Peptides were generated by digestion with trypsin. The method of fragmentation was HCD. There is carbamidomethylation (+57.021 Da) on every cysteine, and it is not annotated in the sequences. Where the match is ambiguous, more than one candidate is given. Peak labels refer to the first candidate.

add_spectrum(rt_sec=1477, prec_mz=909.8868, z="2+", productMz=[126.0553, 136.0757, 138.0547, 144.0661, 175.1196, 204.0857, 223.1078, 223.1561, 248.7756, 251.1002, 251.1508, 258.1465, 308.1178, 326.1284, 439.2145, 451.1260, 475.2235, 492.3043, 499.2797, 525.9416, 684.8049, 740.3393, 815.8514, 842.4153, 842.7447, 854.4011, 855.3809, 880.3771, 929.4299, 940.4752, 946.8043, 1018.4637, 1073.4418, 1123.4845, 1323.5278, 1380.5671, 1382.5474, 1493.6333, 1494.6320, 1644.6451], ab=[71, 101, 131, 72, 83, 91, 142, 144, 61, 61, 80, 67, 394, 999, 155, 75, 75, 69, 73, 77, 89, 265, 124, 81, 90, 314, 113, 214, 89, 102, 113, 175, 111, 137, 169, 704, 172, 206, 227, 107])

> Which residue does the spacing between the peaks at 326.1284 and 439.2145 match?
The two peaks differ by 113.0861; this matches leucine or isoleucine (L/I), residue mass 113.0841.

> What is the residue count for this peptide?
Number of residues: 16.

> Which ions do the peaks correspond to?
y1 = 175.1196, y4 = 475.2235, y6 = 740.3393, y7 = 855.3809, y9 = 1073.4418, y11 = 1323.5278, y12 = 1380.5671, y13 = 1493.6333, y14(2+) = 815.8514, b3 = 326.1284, b4 = 439.2145, b15 = 1644.6451, b3-18 = 308.1178, internal SY-28 = 223.1078, internal HI-28 = 223.1561, internal SY = 251.1002, internal HI = 251.1508, internal IGS = 258.1465, immonium Y = 136.0757, y13 13C = 1494.6320

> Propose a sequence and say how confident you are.
GMHIGSYSMDQHNGER [almost certain]

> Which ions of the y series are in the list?
y1, y4, y6, y7, y9, y11, y12, y13 and y14.

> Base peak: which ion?
mz=326.1284; ion=b3; description=the first 3 residues (GMH), charge 1+